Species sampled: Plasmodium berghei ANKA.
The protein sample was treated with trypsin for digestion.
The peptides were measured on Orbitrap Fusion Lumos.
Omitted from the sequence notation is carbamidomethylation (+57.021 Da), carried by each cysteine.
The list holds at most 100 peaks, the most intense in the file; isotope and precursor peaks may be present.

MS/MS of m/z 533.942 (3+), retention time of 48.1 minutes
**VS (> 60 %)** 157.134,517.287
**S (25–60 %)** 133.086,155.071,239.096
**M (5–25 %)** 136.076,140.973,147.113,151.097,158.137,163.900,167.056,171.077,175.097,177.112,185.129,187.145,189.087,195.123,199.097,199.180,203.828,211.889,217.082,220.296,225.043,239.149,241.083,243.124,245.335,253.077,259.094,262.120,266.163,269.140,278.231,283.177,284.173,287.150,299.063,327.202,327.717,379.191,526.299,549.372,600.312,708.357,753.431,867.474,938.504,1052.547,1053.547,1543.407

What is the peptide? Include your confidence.
  AISEFNANNIEIHK | 0.99

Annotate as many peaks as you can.
157.134 a2, 1052.547 y9, 284.173 y2, 185.129 b2, 753.431 y6, 938.504 y8, 526.299 y4, 1053.547 y9 iso1, 600.312 y10++, 158.137 a2 iso1, 867.474 y7, 708.357 y12++, 147.113 y1, 266.163 y2-H2O